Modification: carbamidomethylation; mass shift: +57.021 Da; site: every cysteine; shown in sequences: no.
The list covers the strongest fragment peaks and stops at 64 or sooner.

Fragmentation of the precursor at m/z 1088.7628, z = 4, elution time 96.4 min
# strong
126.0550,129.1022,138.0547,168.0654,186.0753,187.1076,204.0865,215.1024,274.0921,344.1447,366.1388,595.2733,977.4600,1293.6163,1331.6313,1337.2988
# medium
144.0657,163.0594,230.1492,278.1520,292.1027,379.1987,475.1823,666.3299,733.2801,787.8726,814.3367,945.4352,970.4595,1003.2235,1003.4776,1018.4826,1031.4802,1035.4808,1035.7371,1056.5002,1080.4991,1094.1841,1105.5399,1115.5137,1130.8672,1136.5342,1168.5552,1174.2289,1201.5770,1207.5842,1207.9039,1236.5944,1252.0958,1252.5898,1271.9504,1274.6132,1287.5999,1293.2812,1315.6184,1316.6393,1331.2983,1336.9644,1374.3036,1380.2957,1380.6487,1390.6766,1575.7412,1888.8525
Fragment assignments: y2 +KM at 278.1520, y3 +T at 379.1987, y5 +SE at 595.2733, y9 at 977.4600, y10 +K at 1105.5399, y12 +PE at 1331.6313, y12^2+ at 666.3299, y14^2+ +NE at 787.8726, y17 +AQD at 1888.8525, y22^2+ at 1252.0958, y29^3+ at 1136.5342, y30^3+ +I at 1174.2289, y34^3+ at 1293.2812, y35^3+ +M at 1336.9644, b2 +DV at 215.1024, b3 +E at 344.1447, b4 +M at 475.1823, b7 +GNS at 733.2801, b9 +VI at 945.4352, b8-18 at 814.3367, b24-18^2+ at 1380.6487, a2 at 187.1076, y22^2+ isotope at 1252.5898, y34^3+ isotope at 1293.6163, y35^3+ isotope at 1337.2988
Top hit: DVEMGNSVIEENEM[Oxidation]KKPYQLIAQDNEPEKPVADSETKM
Match confidence: 0.90
Modifications: oxidation on M14
Theoretical neutral mass: 4351.0182 Da
Mass error: +0.9 ppm
Explained intensity: 46%
From protein: Excitatory amino acid transporter 1 (Slc1a3, P56564)
Location: 506-543
Taxon: Mus musculus
Measured neutral mass: 4351.022 Da

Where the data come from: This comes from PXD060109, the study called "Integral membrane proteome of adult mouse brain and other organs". In terms of species, the sample is from Mus musculus. Membrane preparations extracted with 100 mM Na2CO3 pH 11, pellets solubilized in ComplexioLyte91, short SDS-PAGE, in-gel tryptic digestion; nanoLC C18 reversed-phase, LTQ Orbitrap XL (also Q Exactive HF-X), label-free quantification. Enzyme: trypsin.